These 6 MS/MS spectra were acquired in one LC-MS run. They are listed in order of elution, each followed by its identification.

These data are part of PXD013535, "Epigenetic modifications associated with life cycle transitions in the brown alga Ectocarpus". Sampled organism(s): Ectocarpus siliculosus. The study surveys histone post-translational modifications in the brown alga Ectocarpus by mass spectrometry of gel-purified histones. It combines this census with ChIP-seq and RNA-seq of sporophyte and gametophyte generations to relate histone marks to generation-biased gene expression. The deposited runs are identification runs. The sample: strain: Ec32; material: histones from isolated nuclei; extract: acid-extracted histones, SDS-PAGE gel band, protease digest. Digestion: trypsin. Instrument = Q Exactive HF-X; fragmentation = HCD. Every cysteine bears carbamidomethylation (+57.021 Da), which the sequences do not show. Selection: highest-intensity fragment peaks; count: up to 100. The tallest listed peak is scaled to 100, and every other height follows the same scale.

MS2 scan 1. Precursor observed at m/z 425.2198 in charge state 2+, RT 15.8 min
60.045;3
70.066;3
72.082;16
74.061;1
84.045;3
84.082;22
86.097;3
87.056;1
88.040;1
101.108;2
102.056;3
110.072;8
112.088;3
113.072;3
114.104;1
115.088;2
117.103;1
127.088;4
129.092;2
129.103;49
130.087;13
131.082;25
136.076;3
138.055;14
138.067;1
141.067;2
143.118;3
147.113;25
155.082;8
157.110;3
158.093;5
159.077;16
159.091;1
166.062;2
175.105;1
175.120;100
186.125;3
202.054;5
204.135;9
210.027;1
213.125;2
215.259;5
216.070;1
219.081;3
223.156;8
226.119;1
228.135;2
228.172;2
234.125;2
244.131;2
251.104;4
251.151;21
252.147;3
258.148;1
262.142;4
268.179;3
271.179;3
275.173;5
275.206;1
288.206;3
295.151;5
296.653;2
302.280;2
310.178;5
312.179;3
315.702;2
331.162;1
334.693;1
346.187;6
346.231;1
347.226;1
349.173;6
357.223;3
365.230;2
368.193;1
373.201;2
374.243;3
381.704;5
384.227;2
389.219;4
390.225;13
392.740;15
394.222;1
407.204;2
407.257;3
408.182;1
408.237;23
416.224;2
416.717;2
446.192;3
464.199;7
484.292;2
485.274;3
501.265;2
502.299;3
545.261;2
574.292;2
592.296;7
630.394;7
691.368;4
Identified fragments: 147.113 -> y1, 262.142 -> y2, 349.173 -> y3, 464.199 -> y4, 592.296 -> y5, 296.653 -> y5++, 691.368 -> y6, 346.187 -> y6++, 381.704 -> y7++, 159.077 -> b2, 258.148 -> b3, 501.265 -> b5, 129.103 -> y1-H2O, 130.087 -> y1-NH3, 244.131 -> y2-H2O, 331.162 -> y3-H2O, 446.192 -> y4-H2O, 574.292 -> y5-H2O, 141.067 -> b2-H2O, 60.045 -> a1, 131.082 -> a2, 72.082 -> immonium V, 84.082 -> immonium K-NH3, 88.040 -> immonium D, 101.108 -> immonium K
Proposed peptide: SAVKDSDK (very high, 99%)
Molecular formula: C34H60N10O15 | Source protein: Uncharacterized protein (Esi_0176_0063, D8LGT3) | Measured neutral mass: 848.425 Da | Order not fixed by the main ion series: none

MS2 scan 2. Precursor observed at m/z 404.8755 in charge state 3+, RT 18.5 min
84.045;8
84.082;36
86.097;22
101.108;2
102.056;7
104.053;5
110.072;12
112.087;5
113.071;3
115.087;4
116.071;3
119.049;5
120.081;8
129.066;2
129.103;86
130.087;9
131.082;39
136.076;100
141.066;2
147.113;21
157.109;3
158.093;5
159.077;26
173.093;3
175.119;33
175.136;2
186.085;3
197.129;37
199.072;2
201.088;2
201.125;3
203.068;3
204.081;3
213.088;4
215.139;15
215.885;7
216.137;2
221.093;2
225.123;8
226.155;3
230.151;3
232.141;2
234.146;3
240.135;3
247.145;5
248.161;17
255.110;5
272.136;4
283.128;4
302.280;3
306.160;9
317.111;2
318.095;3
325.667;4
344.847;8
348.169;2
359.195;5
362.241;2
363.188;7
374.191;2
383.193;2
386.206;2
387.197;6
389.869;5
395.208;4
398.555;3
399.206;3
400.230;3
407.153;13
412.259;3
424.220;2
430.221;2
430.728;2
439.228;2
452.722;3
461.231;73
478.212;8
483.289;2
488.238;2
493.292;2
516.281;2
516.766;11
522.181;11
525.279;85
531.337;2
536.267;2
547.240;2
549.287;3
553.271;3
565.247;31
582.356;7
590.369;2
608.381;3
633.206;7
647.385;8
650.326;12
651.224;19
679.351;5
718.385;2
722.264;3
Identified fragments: 175.119 -> y1, 439.228 -> y3, 553.271 -> y5, 650.326 -> y6, 325.667 -> y6++, 461.231 -> y8++, 525.279 -> y9++, 157.109 -> y1-H2O, 158.093 -> y1-NH3, 395.208 -> y7-NH3++, 452.722 -> y8-NH3++, 516.766 -> y9-NH3++, 400.230 -> internal-KDR, 84.082 -> immonium K-NH3, 101.108 -> immonium K, 112.087 -> immonium R-NH3, 136.076 -> immonium Y
Proposed peptide: YKDRPGGYTR (very high, 98%)
Molecular formula: C53H81N17O16 | Source protein: Large ribosomal subunit protein bL17c (Esi_0008_0078, D7G6X7) | Measured neutral mass: 1211.605 Da | Order not fixed by the main ion series: D3-R4, Y8-T9

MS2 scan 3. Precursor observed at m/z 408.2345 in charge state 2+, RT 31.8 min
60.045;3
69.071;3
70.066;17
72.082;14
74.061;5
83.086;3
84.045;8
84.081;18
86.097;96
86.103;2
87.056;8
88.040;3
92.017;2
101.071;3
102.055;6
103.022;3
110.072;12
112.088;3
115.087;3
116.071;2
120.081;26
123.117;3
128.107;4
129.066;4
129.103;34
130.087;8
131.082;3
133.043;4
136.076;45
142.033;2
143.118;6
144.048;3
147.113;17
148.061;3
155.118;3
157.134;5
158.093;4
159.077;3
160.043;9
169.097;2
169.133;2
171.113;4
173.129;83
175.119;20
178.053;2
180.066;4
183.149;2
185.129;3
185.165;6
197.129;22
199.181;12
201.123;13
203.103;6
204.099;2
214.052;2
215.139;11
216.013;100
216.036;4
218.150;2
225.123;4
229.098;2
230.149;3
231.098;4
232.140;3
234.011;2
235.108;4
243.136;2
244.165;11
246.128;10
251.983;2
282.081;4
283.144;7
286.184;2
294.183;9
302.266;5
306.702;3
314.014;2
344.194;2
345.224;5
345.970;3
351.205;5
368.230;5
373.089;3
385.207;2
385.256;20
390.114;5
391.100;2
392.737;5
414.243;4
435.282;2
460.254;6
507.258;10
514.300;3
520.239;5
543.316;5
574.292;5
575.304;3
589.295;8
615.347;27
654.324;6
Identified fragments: 175.119 -> y1, 385.256 -> y3, 514.300 -> y4, 615.347 -> y5, 201.123 -> b2, 158.093 -> y1-NH3, 368.230 -> y3-NH3, 60.045 -> a1, 173.129 -> a2, 70.066 -> immonium P, 74.061 -> immonium T, 84.045 -> immonium E-H2O, 86.097 -> immonium L/I, 102.055 -> immonium E, 112.088 -> immonium R-NH3
Proposed peptide: SITEPIR (high, 90%)
Molecular formula: C35H62N10O12 | Source protein: NADH dehydrogenase (Ubiquinone) (NDA, D8LNX6) | Measured neutral mass: 814.454 Da | Order not fixed by the main ion series: S1-I2, P5-I6

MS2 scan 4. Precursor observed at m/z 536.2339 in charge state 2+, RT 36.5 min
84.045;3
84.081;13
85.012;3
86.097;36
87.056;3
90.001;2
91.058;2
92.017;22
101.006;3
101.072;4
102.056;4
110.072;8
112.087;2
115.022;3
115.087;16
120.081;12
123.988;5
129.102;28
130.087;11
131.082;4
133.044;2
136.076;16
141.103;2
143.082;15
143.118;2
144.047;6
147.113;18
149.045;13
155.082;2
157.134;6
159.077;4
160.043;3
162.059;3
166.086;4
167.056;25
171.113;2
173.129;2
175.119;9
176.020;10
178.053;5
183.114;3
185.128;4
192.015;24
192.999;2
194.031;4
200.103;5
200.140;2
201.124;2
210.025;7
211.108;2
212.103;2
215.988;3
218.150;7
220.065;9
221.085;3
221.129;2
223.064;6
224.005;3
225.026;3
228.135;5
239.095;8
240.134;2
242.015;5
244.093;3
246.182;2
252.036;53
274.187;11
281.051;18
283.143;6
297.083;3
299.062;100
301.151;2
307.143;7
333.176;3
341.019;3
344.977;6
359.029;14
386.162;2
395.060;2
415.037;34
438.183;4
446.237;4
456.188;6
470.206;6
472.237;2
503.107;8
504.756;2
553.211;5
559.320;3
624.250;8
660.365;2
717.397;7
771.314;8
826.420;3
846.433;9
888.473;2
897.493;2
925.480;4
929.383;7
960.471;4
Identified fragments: 147.113 -> y1, 307.143 -> y2, 438.183 -> y3, 553.211 -> y4, 624.250 -> y5, 771.314 -> y6, 386.162 -> y6++, 929.383 -> y8, 143.082 -> b2, 200.103 -> b3, 301.151 -> b4, 129.102 -> y1-H2O, 130.087 -> y1-NH3, 456.188 -> y8-H2O++, 283.143 -> b4-H2O, 115.087 -> a2, 84.081 -> immonium K-NH3, 120.081 -> immonium F, 133.044 -> immonium C(cam)
Proposed peptide: AAGTFADMCK (very high, 99%)
Molecular formula: C44H70N12O15S2 | Source protein: Uncharacterized protein (Esi_0035_0155, D7FYY7) | Measured neutral mass: 1070.453 Da | Order not fixed by the main ion series: none

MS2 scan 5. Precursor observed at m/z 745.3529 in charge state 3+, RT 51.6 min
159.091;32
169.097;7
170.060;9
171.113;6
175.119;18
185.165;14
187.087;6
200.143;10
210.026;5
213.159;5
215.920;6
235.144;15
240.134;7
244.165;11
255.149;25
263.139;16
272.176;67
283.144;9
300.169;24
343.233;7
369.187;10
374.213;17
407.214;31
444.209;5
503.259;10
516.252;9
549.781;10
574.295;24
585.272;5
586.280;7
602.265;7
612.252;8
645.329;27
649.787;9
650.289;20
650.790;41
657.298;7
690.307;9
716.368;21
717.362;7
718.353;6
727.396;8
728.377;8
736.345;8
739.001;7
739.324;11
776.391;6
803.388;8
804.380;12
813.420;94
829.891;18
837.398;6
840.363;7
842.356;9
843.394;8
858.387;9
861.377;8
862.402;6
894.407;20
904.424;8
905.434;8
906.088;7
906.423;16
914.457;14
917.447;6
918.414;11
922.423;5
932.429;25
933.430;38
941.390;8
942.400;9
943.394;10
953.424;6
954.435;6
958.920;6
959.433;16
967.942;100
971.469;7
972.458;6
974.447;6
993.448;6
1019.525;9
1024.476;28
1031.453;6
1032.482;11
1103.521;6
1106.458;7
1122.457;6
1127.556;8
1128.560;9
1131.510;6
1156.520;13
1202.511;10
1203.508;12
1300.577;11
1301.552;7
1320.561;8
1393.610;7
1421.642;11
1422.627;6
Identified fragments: 175.119 -> y1, 374.213 -> y4, 503.259 -> y5, 574.295 -> y6, 645.329 -> y7, 716.368 -> y8, 813.420 -> y9, 407.214 -> y9++, 914.457 -> y10, 1131.510 -> y12, 829.891 -> y16++, 894.407 -> y17++, 967.942 -> y18++, 1024.476 -> y19++, 300.169 -> b2, 1103.521 -> b8, 1320.561 -> b10, 1421.642 -> b11, 959.433 -> b17++, 958.920 -> y18-H2O++, 922.423 -> b16-NH3++, 272.176 -> a2, 169.097 -> internal-PA, 240.134 -> internal-PAA, 159.091 -> immonium W
Proposed peptide: WLFENRQEGCTPAAAEGAAR (very high, 99%)
Molecular formula: C95H144N30O31S | Source protein: Uncharacterized protein (Esi_0230_0018, D7FSA7) | Measured neutral mass: 2233.037 Da | Order not fixed by the main ion series: N5-E8, G9-C10

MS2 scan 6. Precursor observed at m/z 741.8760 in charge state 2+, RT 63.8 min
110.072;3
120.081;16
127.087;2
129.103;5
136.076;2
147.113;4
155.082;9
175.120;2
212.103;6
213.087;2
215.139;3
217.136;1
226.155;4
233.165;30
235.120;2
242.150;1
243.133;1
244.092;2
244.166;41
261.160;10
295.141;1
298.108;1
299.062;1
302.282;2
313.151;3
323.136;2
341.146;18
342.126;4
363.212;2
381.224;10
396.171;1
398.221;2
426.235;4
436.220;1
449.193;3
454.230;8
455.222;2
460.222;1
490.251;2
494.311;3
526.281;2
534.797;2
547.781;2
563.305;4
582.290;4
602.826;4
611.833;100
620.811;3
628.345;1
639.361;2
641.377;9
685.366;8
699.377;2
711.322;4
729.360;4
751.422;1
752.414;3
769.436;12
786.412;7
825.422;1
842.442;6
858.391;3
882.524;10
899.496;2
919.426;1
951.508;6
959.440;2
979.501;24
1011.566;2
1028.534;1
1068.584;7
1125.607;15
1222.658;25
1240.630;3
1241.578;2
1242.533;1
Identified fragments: 175.120 -> y1, 628.345 -> y5, 699.377 -> y6, 786.412 -> y7, 899.496 -> y8, 1028.534 -> y9, 1240.630 -> y11, 620.811 -> y11++, 243.133 -> b2, 455.222 -> b4, 215.139 -> a2
Proposed peptide: ELPDEISAENPLR (high, 85%)
Molecular formula: C63H103N17O24 | Source protein: Zeaxanthin epoxidase, chloroplast (ZEP, D7G5I9) | Measured neutral mass: 1481.737 Da | Order not fixed by the main ion series: E1-L2, P3-D4, E9-L12
Probable second peptide in the scan: IFPGGEIQFLHPK, charge 2, m/z 741.91; its peaks: 147.113 -> y1, 244.166 -> y2, 261.160 -> b2, 381.224 -> y3, 494.311 -> y4, 641.377 -> y5, 769.436 -> y6, 842.442 -> b8, 882.524 -> y7, 1011.566 -> y8, 1068.584 -> y9, 1125.607 -> y10, 1222.658 -> y11